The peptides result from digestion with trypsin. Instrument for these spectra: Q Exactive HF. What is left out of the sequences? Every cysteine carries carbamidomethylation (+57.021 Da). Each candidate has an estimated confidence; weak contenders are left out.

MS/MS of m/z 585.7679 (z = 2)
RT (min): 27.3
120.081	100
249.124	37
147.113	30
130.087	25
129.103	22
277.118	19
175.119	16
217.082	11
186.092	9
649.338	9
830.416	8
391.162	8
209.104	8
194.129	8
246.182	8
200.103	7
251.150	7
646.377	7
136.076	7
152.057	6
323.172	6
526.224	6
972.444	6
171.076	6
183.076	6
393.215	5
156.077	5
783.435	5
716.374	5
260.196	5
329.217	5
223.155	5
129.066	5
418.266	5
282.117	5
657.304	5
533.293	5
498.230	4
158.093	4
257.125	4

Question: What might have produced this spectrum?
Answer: FENMGAQM(+15.99)VK, 98%

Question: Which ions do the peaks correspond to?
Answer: Imm-F (120.081); a2+ (249.124); y1+ (147.113); y1-NH3+ (130.087); y1-H2O+ (129.103); b2+ (277.118); y6+ (649.338); y8-CH4SO+ (830.416); b3+ (391.162); y2+ (246.182); int AQ (200.103); y3+ (393.215); y7-CH4SO+ (716.374); y3-CH4SO+ (329.217); int GA (129.066); int GAQ (257.125)
Likely co-fragmented peptide: TDTAHLDASLK, charge 2, m/z 586.30; its peaks: b2+ (217.082); y2+ (260.196); y4+ (418.266); b5+ (526.224); y5+ (533.293); y6+ (646.377); y7+ (783.435)